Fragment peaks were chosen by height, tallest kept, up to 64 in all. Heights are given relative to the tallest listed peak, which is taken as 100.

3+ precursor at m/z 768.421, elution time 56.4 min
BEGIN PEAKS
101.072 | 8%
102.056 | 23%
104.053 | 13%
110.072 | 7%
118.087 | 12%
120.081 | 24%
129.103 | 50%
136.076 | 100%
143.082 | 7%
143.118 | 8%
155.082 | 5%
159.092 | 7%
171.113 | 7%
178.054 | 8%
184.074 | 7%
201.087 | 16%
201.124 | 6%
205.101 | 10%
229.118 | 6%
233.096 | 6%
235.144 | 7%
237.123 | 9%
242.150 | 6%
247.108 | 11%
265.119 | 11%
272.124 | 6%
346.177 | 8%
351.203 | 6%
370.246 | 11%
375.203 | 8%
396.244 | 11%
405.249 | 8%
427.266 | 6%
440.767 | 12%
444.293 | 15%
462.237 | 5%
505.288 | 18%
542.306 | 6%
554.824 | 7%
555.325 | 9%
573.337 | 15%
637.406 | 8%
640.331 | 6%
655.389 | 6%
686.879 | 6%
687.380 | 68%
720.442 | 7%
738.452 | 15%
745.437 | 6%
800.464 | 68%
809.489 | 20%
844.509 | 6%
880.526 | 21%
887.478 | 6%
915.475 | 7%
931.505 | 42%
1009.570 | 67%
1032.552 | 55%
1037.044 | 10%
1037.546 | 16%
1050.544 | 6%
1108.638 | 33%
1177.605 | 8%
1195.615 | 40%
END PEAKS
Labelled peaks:
  118.087 y1
  444.293 y4
  573.337 y5
  687.380 y6
  800.464 y7
  931.505 y8
  1032.552 y9
  1195.615 y10
  370.246 b3
  427.266 b4
  637.406 b6
  738.452 b7
  809.489 b8
  405.249 b8(2+)
  880.526 b9
  440.767 b9(2+)
  1009.570 b10
  505.288 b10(2+)
  1108.638 b11
  554.824 b11(2+)
  686.879 b13(2+)
  1037.044 b19(2+)
  555.325 y5-H2O
  1177.605 y10-H2O
  720.442 b7-H2O
  396.244 b8-H2O(2+)
  143.082 int(AA)
  143.118 int(GL-CO)
  155.082 int(GP)
  171.113 int(GL)
  201.087 int(AE)
  201.124 int(EV-CO)
  205.101 int(TM-CO)
  229.118 int(EV)
  233.096 int(TM)
  237.123 int(YT-CO)
  242.150 int(LQ)
  247.108 int(YT-H2O)
  265.119 int(YT)
  272.124 int(AAE)
  346.177 int(TML)
  101.072 immonium Q
  102.056 immonium E
  104.053 immonium M
  136.076 immonium Y
  1037.546 b19(2+) M+1
Top hit: KLQGPLTAAEVYTMLNERGLV, 99%
Modifications: none
Elemental formula: C102H171N27O31S
Monoisotopic mass: 2302.2355 Da
Matched intensity: 83%

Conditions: Sampled organism(s): Macrostomum lignano. Conditions of this sample: strain: DV1; material: tail tissue; extract: deglycosylated. Digested with Lys-N. Instrument used: Q Exactive. Fragmentation used: HCD.